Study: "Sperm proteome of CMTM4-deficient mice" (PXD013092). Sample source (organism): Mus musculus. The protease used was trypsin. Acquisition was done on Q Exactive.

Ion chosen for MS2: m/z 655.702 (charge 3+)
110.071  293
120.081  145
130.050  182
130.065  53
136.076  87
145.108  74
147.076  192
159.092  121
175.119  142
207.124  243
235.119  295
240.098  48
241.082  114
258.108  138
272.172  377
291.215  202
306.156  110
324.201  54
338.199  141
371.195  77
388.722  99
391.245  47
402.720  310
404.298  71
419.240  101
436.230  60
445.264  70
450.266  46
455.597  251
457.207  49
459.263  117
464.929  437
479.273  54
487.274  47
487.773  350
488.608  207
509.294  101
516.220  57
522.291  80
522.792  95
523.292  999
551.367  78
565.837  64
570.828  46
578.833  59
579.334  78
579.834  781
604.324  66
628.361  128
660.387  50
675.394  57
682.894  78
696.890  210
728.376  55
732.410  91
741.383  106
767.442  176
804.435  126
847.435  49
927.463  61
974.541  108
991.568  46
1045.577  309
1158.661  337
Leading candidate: [iTRAQ4plex]-K[iTRAQ4plex]EEELGALPHAILEQ, probability 0.99
Mods: an iTRAQ 4-plex tag on the N-terminus and an iTRAQ 4-plex tag on K1; Calculated mass: 1964.0822 Da; Matched intensity: 59%; Backbone bonds with an ion: 10 of 14; Source protein: Solute carrier family 2, facilitated glucose transporter member 5 (Slc2a5, Q9WV38); Position in protein: 487-501; Residues whose order the peaks leave open: K1-E3, I12-E14
Fragment matches:
y1	147.08
b3	675.39
b3^2	338.20
b4	804.44
b4^2	402.72
b5^2	459.26
b6	974.54
b6^2	487.77
b7	1045.58
b7^2	523.29
b8	1158.66
b8^2	579.83
b9^2	628.36
b10^2	696.89
b11^2	732.41
y1-17	130.05
y2-18	258.11
y3-18	371.20
y9-18^2	487.27
b8-18^2	570.83
int. PH-28	207.12
int. PH	235.12
int. PHA	306.16
int. ALPH	419.24
Imm-H	110.07
cleaved tag	145.11